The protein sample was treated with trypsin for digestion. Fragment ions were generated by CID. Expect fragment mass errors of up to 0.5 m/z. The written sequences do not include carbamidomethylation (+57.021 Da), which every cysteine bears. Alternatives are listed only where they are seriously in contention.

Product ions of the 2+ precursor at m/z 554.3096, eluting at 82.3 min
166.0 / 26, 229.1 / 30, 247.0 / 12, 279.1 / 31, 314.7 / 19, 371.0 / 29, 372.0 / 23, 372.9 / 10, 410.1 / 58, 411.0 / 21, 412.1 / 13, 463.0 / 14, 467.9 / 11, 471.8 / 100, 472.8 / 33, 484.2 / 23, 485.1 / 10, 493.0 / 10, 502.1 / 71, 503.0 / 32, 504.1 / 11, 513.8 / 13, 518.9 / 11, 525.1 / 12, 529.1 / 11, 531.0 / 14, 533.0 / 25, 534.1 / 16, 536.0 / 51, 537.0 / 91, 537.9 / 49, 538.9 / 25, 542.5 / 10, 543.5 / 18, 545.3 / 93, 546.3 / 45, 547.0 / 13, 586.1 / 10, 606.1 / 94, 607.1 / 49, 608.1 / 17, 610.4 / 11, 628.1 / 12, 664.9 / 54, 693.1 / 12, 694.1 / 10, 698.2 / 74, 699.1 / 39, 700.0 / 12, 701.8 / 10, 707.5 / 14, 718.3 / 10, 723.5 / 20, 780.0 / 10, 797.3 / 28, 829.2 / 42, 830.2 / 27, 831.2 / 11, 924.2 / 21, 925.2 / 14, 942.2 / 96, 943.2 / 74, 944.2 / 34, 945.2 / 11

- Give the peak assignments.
  166.0 y1
279.1 y2
410.1 y3
411.0 y3 13C
484.2 b5-H2O
485.1 b5-H2O 13C
502.1 b5
503.0 b5 13C
545.3 precursor-H2O^2
606.1 y5
607.1 y5 13C
693.1 y6
698.2 b7
699.1 b7 13C
829.2 b8
830.2 b8 13C
942.2 b9
943.2 b9 13C

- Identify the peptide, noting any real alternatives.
  LITSSPVMLF
Chance of being right: 0.99

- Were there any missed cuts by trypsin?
  No missed sites.

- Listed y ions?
  y1, y2, y3, y5 and y6.

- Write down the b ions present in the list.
  b5, b7, b8 and b9.